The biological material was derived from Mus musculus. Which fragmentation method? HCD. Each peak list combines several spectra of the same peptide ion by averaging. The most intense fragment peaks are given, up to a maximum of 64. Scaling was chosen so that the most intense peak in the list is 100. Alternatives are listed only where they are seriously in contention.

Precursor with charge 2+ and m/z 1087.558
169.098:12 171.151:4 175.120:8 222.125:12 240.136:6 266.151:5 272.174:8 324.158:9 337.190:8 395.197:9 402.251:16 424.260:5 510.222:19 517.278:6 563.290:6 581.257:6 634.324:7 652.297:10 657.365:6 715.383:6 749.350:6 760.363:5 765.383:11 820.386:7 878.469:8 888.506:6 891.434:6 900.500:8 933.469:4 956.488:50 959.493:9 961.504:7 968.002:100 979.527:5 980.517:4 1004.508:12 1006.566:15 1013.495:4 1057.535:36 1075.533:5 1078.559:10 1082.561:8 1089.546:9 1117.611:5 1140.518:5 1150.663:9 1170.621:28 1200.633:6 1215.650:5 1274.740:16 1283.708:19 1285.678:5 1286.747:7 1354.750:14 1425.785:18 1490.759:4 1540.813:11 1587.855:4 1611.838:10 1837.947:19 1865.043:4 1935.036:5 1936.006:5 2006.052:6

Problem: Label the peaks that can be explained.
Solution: 175.120 -> y(1) +R | 402.251 -> y(4) +LGG | 517.278 -> y(5) +D | 760.363 -> y(7) +NE | 956.488 -> y(9) +PV | 1057.535 -> y(10) +T | 1170.621 -> y(11) +L | 1283.708 -> y(12) +L | 1354.750 -> y(13) +A | 1425.785 -> y(14) +A | 1540.813 -> y(15) +D | 1611.838 -> y(16) +A | 1837.947 -> y(18) +PE | 968.002 -> y(19) 2+ +P | 2006.052 -> y(20) +A | 169.098 -> b(2) +AP | 240.136 -> b(3) +A | 337.190 -> b(4) +P | 563.290 -> b(6) +PE | 634.324 -> b(7) +A | 749.350 -> b(8) +D | 820.386 -> b(9) +A | 891.434 -> b(10) +A | 1004.508 -> b(11) +L | 1117.611 -> b(12) +L | 959.493 -> y(19)-NH3 2+ | 222.125 -> b(3)-H2O | 1200.633 -> b(13)-H2O | 1078.559 -> precursor-H2O 2+ | 266.151 -> PAP internal | 324.158 -> PPE internal | 395.197 -> APPE internal | 510.222 -> PPEAD internal | 581.257 -> PPEADA internal

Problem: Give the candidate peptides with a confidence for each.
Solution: APAPPEADAALLTPVNEDLGGR - 0.99

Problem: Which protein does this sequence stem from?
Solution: Nidogen-2 (Nid2, O88322), residues 421 to 442.

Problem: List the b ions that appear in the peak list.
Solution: b2, b3, b4, b6, b7, b8, b9, b10, b11 and b12.